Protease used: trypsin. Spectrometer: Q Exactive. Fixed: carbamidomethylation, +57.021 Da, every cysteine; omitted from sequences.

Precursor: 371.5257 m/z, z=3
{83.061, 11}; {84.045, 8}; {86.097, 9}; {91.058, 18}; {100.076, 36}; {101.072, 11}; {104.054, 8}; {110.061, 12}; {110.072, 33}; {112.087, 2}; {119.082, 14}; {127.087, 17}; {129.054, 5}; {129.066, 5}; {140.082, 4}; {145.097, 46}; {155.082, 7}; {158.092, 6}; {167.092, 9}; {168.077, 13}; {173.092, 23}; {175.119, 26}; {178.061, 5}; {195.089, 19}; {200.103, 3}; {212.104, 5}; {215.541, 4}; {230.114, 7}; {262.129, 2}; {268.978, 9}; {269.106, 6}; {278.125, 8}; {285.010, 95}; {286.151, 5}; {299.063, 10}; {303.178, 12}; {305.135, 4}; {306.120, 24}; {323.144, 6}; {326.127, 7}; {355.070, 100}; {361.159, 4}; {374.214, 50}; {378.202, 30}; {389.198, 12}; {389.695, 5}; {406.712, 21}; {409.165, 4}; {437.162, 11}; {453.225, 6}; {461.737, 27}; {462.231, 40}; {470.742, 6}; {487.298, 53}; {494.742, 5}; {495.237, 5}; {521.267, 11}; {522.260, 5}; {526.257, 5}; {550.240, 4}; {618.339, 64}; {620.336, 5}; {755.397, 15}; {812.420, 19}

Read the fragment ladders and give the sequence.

The neutral mass calculated from the precursor m/z 371.5257 and charge 3+ is 1111.555 Da.

From a start of water plus a proton (19.018), the y ions read from the C-terminal end:
y1 175.119: +156.101 = R
y2 303.178: +128.059 = Q
y3 374.214: +71.036 = A
y4 487.298: +113.084 = L/I
y5 618.339: +131.041 = M
y6 755.397: +137.058 = H
y7 812.420: +57.023 = G
Taking the last y ion from MH+ leaves 300.14 = a gap, left open

So far the sequence reads {300.14}GHMLAQR, with masses in place of the unread parts. Read L as L or I.

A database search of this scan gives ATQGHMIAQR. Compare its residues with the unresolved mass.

ATQ weighs 300.143, for the gap of 300.14.
Peptide mass: 1111.556 Da (calculated).

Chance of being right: 0.99
Marked peaks:
618.339 y5
487.298 y4
374.214 y3
145.097 a2
462.231 y8-NH3^2
110.072 imm. H
378.202 y6^2
175.119 y1
173.092 b2
406.712 y7^2
195.089 internal-GH
812.420 y7
755.397 y6
303.178 y2
521.267 y9^2
101.072 imm. Q
86.097 imm. L/I
167.092 internal-GH-CO
104.054 imm. M
84.045 imm. Q-NH3
230.114 internal-TQ
155.082 b2-H2O
326.127 internal-GHM
323.144 internal-QGH
158.092 y1-NH3
269.106 internal-HM
470.742 y8^2
453.225 internal-HMIA
286.151 y2-NH3
212.104 internal-TQ-H2O
200.103 internal-AQ
112.087 imm. R-NH3